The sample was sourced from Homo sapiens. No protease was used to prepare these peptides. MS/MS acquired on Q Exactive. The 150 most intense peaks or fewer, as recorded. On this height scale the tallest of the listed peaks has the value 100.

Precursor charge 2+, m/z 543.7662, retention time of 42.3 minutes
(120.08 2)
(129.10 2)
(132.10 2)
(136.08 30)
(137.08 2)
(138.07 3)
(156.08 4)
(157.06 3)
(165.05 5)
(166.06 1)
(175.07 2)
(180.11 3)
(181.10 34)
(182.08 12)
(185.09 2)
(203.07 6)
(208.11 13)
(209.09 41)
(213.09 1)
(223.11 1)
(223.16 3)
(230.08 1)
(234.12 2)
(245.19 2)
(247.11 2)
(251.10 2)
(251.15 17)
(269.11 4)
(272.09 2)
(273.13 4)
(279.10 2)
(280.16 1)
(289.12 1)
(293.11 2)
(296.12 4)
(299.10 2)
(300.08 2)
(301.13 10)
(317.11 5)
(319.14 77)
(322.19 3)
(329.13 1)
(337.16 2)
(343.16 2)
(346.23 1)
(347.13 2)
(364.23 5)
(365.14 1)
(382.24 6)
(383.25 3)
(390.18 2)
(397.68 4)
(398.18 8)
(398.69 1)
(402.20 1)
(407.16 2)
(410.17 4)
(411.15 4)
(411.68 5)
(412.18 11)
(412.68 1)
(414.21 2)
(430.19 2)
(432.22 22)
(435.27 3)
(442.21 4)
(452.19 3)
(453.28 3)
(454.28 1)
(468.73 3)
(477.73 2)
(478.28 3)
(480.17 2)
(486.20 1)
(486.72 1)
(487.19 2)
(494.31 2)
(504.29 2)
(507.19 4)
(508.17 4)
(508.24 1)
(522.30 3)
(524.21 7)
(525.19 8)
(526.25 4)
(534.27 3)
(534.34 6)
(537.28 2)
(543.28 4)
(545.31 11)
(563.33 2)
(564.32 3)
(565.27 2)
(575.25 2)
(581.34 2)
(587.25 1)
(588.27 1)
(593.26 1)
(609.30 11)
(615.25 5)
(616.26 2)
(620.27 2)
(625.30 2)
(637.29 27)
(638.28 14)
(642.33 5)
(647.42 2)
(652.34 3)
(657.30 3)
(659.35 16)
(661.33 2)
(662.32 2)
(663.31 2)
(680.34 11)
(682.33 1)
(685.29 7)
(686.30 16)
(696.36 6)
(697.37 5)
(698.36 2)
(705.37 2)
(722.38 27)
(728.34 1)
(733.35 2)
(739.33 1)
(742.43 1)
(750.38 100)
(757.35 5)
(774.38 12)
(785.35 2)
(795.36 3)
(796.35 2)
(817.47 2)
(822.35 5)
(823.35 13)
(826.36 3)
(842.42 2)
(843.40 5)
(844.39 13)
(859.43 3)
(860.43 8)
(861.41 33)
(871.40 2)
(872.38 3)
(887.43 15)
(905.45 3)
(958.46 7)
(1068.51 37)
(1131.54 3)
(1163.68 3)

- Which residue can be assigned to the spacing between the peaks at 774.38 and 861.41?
  The residue matching the gap of 87.03 is serine (S), residue mass 87.03.

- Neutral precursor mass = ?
  That works out to 1085.518 Da: (m/z − 1.00728) × 2.

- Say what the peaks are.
  182.08 [y1]; 319.14 [y2]; 432.22 [y3]; 659.35 [y5]; 774.38 [y6]; 861.41 [y7]; 958.46 [y8]; 905.45 [b8]; 301.13 [y2-H2O]; 414.21 [y3-H2O]; 642.33 [y5-NH3]; 757.35 [y6-NH3]; 843.40 [y7-H2O]; 844.39 [y7-NH3]; 208.11 [b2-H2O]; 209.09 [b2-NH3]; 296.12 [b3-NH3]; 410.17 [b4-H2O]; 411.15 [b4-NH3]; 524.21 [b5-H2O]; 525.19 [b5-NH3]; 637.29 [b6-H2O]; 638.28 [b6-NH3]; 750.38 [b7-H2O]; 887.43 [b8-H2O]; 175.07 [internal SD-CO]; 185.09 [internal PS]; 203.07 [internal SD]; 223.16 [internal LH-CO]; 230.08 [internal DN]; 251.15 [internal LH]; 299.10 [internal SDN-H2O]; 317.11 [internal SDN]; 343.16 [internal DNL]; 364.23 [internal LLH]; 478.28 [internal NLLH]; 136.08 [imm. Y]; 137.08 [imm. Y isotope]

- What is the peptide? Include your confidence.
  QPSDNLLHY (confidence 0.99)
Looks chimeric with: QPYDQAHLL (2+, m/z 542.78): 132.10 [y1]; 245.19 [y2]; 382.24 [y3]; 453.28 [y4]; 581.34 [y5]; 696.36 [y6]; 859.43 [y7]